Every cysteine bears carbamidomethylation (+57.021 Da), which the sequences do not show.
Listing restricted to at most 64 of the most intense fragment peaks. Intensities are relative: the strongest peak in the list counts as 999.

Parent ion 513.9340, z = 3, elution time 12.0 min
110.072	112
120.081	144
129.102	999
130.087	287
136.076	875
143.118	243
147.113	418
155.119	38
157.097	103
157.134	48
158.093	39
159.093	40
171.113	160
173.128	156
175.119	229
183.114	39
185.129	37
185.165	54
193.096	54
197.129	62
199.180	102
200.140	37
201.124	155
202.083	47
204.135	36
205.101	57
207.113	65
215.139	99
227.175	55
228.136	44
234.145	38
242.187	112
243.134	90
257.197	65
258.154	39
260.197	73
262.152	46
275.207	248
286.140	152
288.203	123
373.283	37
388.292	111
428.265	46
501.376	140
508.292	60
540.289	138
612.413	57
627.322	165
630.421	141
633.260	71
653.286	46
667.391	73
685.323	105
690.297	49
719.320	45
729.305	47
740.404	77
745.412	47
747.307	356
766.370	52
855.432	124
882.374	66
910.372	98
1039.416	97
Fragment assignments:
147.113: y1 +K
275.207: y2 +K
388.292: y3 +I
501.376: y4 +I
630.421: y5 +E
633.260: b5
747.307: b7 +GG
910.372: b8 +Y
1039.416: b9 +E
129.102: y1-H2O
130.087: y1-NH3
257.197: y2-H2O
612.413: y5-H2O
729.305: b7-H2O
882.374: a8
136.076: imm(Y)
First choice: SMREEGGYEIIKK - almost certain
Mods: none
Error: +2.5 ppm
Share of listed intensity explained: 51%
Measured neutral mass: 1538.780 Da

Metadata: Proteins were cut into peptides with trypsin. Spectra were acquired on Q Exactive.